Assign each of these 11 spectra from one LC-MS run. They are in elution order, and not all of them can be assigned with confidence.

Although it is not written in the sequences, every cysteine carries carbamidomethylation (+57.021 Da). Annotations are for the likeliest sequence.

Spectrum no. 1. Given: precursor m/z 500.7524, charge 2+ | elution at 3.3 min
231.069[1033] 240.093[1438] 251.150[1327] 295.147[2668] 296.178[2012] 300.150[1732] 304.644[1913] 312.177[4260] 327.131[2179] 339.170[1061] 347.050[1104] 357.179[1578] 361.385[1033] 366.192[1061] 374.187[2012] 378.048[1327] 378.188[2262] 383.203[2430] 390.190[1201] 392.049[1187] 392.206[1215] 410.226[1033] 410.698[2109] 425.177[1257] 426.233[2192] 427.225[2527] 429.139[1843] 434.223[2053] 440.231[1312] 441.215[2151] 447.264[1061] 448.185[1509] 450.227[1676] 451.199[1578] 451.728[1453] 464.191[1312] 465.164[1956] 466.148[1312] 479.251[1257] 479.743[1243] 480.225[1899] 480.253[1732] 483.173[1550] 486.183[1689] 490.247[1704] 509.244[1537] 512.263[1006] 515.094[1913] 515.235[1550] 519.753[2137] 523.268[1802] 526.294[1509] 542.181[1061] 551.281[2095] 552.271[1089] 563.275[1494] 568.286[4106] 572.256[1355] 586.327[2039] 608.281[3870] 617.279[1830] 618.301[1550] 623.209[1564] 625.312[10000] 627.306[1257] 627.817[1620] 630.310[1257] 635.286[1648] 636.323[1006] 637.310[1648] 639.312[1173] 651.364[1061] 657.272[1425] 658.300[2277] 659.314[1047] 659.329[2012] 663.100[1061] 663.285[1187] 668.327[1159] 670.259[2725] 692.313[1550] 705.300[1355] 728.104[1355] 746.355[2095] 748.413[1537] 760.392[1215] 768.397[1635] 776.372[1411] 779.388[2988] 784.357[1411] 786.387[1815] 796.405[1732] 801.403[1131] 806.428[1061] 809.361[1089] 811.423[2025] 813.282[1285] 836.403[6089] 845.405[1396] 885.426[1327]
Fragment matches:
312.177,y2
568.286,y5
625.312,y6
796.405,y7
427.225,y8++
490.247,b5
618.301,b6
295.147,y2-NH3
366.192,y3-NH3
608.281,y6-NH3
304.644,y6-NH3++
779.388,y7-NH3
836.403,y8-NH3
809.361,b8-NH3
Best match: FGK[+43.0058]GGQAHR [85%]

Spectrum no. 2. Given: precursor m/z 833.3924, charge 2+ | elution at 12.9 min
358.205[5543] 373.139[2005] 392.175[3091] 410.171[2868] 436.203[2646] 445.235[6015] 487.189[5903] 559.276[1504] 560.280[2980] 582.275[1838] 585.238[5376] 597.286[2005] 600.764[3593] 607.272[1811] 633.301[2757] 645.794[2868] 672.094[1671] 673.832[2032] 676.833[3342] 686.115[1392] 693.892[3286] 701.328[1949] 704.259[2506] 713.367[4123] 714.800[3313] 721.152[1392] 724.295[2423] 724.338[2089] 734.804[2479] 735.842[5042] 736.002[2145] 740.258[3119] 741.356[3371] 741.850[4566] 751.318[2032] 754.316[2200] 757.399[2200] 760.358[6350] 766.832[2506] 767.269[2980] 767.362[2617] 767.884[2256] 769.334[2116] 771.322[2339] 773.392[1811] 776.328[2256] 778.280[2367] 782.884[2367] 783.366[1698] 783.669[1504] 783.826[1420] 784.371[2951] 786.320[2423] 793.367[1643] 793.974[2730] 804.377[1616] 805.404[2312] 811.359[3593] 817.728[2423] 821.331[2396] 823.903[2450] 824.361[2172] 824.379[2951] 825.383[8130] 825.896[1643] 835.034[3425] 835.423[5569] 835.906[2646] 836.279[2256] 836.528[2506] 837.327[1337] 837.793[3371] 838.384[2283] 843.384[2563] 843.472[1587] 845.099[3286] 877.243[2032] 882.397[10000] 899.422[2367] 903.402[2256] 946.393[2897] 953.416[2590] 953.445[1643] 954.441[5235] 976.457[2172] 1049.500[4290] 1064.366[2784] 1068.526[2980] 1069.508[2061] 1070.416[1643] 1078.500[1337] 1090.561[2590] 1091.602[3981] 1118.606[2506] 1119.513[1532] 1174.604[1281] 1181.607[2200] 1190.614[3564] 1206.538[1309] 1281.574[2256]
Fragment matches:
358.205,y3
445.235,y4
559.276,y5
882.397,y8
953.445,y9
782.884,y14++
487.189,b4
713.367,b6
899.422,b8
760.358,b14++
1049.500,y10-NH3
582.275,b5-H2O
767.362,b7-NH3
645.794,b12-H2O++
824.379,precursor-H2O++
410.171,HANS internal
Best match: TPCQLLADHANSPNK [99%]
Peptide ends: one end was not made by the enzyme

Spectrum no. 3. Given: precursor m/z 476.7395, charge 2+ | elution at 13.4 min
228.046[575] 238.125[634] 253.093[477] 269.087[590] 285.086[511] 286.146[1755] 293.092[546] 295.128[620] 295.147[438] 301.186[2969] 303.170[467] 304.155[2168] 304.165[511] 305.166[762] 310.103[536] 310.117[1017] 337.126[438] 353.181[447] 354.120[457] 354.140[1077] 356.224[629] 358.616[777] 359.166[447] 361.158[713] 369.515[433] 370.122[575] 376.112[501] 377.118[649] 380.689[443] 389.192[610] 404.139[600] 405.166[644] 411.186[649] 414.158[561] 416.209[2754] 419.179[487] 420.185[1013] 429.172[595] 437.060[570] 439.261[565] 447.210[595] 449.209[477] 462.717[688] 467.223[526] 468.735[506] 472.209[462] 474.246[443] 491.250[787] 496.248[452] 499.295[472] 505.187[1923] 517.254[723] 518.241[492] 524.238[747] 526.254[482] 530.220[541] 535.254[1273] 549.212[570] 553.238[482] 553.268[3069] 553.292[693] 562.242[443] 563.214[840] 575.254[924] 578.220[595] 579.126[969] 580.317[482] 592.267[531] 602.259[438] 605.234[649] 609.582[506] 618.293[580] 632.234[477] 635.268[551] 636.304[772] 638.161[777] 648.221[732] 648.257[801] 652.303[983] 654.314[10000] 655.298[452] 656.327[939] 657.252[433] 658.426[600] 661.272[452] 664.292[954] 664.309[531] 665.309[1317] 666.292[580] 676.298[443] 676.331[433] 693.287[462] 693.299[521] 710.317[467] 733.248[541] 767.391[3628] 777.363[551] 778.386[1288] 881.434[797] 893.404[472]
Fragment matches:
301.186,y3
416.209,y4
553.268,y5
654.314,y6
767.391,y7
881.434,y8
652.303,b6
535.254,y5-H2O
636.304,y6-H2O
635.268,b6-NH3
354.140,THD internal
467.223,ITHD internal
Best match: ANITHDGPK [99%]
Peptide ends: one end was not made by the enzyme

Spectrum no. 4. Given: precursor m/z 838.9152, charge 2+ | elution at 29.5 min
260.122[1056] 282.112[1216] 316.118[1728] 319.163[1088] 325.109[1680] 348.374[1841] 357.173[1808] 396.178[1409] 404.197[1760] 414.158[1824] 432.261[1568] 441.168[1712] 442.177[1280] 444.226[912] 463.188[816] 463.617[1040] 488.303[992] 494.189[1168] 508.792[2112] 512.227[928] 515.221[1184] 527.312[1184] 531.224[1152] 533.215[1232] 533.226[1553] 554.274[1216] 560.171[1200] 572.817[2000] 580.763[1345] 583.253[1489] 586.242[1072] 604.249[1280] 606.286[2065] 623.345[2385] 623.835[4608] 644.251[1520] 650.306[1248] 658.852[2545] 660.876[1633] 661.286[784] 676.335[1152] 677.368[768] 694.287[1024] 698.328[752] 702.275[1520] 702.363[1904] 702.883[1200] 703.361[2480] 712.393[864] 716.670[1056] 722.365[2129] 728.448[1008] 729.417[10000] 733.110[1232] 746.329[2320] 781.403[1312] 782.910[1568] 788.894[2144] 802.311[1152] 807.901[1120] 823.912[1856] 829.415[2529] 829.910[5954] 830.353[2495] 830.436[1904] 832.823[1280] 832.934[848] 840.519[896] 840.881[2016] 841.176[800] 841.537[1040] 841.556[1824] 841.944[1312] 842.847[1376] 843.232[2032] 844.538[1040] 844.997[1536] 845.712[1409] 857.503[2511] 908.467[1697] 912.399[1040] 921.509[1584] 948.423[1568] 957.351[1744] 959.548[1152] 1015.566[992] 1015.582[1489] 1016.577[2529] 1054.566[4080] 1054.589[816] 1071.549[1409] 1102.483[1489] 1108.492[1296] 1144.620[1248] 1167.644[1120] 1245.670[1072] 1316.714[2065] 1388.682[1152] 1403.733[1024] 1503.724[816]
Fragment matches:
432.261,y4
729.417,y7
857.503,y8
1015.582,y10
1144.620,y11
572.817,y11++
1245.670,y12
623.345,y12++
1316.714,y13
658.852,y13++
1403.733,y14
702.363,y14++
781.403,y16++
533.226,b6
948.423,b10
712.393,y7-NH3
414.158,b5-H2O
644.251,b7-H2O
802.311,b9-H2O
829.910,precursor-H2O++
260.122,SAT internal
Best match: DSASATEGTKPSLLSGR [99%]
Peptide ends: one end was not made by the enzyme

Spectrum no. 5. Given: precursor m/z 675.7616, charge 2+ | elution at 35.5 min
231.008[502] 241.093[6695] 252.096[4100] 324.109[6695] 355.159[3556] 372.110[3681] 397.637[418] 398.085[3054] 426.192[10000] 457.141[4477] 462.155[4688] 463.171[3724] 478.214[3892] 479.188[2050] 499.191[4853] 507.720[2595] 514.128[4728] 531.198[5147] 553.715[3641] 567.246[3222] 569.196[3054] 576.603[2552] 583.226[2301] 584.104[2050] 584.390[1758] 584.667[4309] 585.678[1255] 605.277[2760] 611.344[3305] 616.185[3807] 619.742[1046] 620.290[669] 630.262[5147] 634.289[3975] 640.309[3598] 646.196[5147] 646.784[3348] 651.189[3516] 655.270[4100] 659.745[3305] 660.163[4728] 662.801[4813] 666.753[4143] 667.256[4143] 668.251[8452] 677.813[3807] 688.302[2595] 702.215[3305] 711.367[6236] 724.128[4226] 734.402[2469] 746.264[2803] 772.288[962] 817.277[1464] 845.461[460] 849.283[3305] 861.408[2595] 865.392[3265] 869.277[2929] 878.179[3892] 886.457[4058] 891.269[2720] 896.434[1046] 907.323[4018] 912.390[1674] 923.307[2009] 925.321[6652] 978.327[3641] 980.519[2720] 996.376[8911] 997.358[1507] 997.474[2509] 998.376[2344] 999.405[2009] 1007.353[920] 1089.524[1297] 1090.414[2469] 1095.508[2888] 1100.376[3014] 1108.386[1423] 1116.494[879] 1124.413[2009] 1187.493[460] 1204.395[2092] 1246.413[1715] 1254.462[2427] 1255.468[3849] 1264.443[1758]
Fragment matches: none made
Best match: no confident match

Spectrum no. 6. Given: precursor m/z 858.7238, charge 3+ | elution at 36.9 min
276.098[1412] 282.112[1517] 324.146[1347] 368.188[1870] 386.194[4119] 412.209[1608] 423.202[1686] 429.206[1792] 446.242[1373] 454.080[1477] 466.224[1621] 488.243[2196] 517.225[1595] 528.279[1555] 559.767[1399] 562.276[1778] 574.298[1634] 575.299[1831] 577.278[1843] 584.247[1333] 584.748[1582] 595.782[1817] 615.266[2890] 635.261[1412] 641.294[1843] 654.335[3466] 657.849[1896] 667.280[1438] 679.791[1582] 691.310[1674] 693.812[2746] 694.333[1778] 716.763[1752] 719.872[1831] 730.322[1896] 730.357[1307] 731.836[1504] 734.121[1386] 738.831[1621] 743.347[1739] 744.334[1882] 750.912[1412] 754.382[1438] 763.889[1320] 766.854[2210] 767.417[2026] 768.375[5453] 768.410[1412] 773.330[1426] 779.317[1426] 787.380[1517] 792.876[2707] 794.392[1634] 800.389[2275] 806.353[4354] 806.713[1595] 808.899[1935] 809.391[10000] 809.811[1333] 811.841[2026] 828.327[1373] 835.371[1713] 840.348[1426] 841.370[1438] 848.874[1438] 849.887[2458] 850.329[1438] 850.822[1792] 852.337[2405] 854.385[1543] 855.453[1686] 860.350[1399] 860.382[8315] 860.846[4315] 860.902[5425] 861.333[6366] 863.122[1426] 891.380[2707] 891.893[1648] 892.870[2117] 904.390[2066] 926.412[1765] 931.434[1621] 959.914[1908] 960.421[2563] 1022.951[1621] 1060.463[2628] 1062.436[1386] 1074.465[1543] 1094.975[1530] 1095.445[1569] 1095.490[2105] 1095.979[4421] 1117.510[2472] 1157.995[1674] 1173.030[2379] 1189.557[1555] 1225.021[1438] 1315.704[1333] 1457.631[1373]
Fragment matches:
574.298,y5
768.375,y7
931.434,y8
466.224,y8++
1117.510,y9
891.380,y15++
959.914,y16++
1094.975,y19++
1173.030,y21++
386.194,b5
528.279,b7
584.748,b12++
693.812,b14++
1457.631,b15
1157.995,b22++
694.333,y6-NH3
368.188,b5-H2O
960.421,y16++ M+1
Best match: ASAGVAAQHSQCFAAWYGHCPGLK [90%]
Peptide ends: one end was not made by the enzyme

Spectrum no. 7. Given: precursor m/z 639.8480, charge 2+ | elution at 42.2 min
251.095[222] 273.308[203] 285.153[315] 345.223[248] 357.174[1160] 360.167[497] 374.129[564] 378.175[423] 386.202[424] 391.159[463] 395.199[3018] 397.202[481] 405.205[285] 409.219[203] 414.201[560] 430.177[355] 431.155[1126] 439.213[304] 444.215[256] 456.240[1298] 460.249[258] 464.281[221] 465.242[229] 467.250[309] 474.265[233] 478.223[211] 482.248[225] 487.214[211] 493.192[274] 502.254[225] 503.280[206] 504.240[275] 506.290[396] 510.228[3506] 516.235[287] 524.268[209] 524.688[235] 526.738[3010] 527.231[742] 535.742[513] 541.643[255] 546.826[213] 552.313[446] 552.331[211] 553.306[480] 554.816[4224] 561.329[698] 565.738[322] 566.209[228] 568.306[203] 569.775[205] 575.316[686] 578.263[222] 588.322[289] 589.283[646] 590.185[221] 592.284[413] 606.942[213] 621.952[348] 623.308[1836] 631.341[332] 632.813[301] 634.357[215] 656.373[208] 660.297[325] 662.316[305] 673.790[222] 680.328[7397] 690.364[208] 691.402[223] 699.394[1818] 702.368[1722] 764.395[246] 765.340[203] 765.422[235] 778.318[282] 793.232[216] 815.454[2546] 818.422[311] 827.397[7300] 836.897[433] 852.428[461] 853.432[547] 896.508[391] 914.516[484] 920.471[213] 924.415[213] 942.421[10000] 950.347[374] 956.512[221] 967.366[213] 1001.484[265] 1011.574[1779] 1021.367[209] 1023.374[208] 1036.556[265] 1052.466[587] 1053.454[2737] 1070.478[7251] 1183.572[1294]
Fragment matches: none made
Best match: unassigned

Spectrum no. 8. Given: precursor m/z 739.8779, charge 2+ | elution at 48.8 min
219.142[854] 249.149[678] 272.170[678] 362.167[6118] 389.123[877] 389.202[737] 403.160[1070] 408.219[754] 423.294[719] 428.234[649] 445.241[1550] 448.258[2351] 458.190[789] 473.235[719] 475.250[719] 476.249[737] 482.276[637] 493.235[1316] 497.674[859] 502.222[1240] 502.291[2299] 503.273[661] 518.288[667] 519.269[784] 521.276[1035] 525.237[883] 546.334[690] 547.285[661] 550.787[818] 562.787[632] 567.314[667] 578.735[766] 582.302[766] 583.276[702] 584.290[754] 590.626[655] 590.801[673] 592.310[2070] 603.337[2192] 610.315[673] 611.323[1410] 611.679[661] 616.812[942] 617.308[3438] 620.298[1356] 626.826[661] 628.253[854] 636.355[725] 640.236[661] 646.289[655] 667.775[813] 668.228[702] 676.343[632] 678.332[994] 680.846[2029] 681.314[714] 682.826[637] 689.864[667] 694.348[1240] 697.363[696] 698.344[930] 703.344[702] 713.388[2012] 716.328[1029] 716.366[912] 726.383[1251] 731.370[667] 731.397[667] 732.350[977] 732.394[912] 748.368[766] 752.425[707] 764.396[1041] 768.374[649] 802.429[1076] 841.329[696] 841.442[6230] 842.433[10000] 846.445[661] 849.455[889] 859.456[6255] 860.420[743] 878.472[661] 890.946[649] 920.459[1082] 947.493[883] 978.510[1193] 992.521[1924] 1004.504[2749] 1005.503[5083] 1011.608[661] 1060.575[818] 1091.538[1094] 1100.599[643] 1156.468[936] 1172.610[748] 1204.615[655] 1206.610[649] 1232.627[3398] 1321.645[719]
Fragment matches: none made
Best match: no reliable match

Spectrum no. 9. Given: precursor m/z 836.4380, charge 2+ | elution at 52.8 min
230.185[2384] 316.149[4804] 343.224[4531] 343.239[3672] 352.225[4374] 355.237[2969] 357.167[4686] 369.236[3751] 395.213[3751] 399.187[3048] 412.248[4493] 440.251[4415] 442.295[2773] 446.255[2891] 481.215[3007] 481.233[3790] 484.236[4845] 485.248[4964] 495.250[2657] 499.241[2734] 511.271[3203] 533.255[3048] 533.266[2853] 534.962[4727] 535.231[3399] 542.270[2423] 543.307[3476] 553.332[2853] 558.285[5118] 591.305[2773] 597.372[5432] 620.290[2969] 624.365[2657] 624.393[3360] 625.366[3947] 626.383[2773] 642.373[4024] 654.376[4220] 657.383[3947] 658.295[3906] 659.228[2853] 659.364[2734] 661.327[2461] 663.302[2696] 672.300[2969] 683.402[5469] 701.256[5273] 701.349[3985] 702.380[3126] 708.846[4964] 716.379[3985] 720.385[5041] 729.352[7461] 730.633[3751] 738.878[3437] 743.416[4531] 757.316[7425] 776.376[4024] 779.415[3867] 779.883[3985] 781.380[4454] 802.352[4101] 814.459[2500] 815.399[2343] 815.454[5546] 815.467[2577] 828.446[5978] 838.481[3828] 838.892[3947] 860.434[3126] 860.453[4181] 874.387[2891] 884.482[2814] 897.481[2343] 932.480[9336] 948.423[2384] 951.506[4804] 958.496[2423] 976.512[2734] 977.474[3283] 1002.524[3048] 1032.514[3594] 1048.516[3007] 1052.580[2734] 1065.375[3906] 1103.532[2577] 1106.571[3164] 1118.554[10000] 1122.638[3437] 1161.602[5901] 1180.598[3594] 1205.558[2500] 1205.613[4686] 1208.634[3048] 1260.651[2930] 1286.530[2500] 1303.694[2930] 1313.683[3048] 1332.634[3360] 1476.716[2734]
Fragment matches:
533.266,y5
620.290,y6
1048.516,y10
1161.602,y11
1260.651,y12
624.365,b6
1052.580,b10
779.415,y15-NH3++
1208.634,b12-H2O
Best match: PVQSVISEVLSSPSSR [25%]

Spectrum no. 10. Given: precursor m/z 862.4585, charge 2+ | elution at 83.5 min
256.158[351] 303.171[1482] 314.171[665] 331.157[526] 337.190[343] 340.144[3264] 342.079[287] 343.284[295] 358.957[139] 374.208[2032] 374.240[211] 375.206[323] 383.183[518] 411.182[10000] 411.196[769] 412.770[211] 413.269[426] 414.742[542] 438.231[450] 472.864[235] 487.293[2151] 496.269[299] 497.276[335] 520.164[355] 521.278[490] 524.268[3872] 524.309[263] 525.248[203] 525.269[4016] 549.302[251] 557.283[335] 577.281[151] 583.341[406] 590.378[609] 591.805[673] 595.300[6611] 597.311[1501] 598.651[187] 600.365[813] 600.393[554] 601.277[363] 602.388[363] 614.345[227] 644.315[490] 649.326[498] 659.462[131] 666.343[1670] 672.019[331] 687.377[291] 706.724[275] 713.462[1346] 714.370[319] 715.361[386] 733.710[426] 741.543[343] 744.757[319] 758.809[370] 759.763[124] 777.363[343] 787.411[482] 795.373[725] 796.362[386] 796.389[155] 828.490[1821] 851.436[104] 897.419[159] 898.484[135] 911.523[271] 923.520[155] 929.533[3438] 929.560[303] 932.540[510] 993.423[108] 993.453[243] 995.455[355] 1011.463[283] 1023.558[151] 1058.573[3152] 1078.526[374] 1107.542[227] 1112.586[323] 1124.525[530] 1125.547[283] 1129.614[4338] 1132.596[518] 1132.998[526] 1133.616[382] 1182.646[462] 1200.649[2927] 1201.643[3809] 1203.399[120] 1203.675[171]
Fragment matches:
303.171,y2
374.208,y3
487.293,y4
600.393,y5
713.462,y6
828.490,y7
929.533,y8
1058.573,y9
1129.614,y10
1200.649,y11
340.144,b3
411.182,b4
524.268,b5
595.300,b6
666.343,b7
795.373,b8
1011.463,b10
1124.525,b11
583.341,y5-NH3
911.523,y8-H2O
521.278,y9-NH3++
1112.586,y10-NH3
1182.646,y11-H2O
577.281,b6-H2O
777.363,b8-H2O
993.453,b10-H2O
496.269,a5
1201.643,y11 M+1
Best match: [-18.0106]-EVEALAAETDLLLAQR [75%]

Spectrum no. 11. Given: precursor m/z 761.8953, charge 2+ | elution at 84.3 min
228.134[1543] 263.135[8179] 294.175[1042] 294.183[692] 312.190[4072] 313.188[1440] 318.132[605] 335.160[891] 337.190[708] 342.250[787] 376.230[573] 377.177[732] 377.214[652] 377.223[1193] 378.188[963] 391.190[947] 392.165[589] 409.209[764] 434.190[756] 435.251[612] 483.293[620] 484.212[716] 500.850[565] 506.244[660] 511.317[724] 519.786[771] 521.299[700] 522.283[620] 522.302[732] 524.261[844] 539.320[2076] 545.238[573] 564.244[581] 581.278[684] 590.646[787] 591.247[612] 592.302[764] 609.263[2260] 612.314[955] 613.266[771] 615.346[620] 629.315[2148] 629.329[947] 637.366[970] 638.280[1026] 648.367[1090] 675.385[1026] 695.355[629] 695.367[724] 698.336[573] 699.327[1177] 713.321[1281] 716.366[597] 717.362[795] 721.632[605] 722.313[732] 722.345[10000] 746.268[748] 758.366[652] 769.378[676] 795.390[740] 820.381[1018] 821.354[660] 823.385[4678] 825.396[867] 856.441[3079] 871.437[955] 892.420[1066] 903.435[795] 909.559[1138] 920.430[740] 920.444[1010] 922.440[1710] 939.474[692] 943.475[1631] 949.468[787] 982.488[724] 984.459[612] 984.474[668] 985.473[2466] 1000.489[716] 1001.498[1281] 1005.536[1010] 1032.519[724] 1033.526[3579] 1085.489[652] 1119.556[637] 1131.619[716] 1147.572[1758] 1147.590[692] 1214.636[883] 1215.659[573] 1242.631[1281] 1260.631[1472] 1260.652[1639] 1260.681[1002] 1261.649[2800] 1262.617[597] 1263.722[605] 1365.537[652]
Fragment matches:
263.135,y2
376.230,y3
984.474,y9
228.134,b2
539.320,b5
856.441,b8
943.475,b9
1000.489,b10
1147.572,b11
1260.652,b12
521.299,b5-H2O
522.283,b5-NH3
675.385,b7-H2O
982.488,b10-H2O
1242.631,b12-H2O
511.317,a5
312.190,PIT internal
609.263,PGYSGF internal
629.329,PITPGY internal
Best match: NLPITPGYSGFIPF [80%]

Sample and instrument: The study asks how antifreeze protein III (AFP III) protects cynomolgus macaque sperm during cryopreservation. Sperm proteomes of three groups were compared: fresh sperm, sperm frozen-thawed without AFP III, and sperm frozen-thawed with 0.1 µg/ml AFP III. Sample details: organism: Macaca fascicularis; material: sperm. Digest: trypsin. Measurements were performed with timsTOF Pro as the instrument.